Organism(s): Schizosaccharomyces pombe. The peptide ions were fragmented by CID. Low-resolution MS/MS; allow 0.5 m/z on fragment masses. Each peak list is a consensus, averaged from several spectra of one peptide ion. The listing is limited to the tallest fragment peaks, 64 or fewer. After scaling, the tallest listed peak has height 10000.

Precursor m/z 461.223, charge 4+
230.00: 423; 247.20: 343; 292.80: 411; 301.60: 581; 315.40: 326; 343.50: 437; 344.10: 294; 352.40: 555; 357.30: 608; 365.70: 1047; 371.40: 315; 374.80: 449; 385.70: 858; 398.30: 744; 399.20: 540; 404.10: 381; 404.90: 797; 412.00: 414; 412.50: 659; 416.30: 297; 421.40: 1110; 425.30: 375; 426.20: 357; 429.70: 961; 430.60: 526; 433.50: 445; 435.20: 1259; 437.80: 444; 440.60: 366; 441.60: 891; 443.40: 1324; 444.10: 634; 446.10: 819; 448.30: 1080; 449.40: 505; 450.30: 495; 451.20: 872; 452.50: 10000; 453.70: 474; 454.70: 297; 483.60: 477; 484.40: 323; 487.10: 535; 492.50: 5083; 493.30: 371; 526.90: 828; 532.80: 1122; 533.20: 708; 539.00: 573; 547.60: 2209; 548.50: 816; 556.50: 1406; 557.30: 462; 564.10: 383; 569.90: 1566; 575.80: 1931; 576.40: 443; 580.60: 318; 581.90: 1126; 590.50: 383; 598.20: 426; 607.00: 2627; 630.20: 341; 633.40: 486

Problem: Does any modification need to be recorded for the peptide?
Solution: Yes; carbamidomethylation on C13.

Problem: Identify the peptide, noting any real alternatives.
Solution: VEHTYTQNVHNAC[Carbamidomethyl]LR
Conf.: confident, 99%
Close rivals: -

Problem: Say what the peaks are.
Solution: y3 at 448.30, y5 at 633.40, y6++ at 385.70, y7++ at 435.20, y8++ at 492.50, y9++ at 556.50, y10++ at 607.00, y14+++ at 581.90, b5 at 630.20, b7-H2O++ at 421.40

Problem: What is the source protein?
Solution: Uncharacterized J domain-containing protein C17A3.05c (pi041, O13633), residues 338 to 352.

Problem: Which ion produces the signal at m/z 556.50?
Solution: The annotation at m/z 556.50 is y9++, which stands for the last 9 residues (QNVHNACLR), charge 2+.

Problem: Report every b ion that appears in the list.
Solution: b5.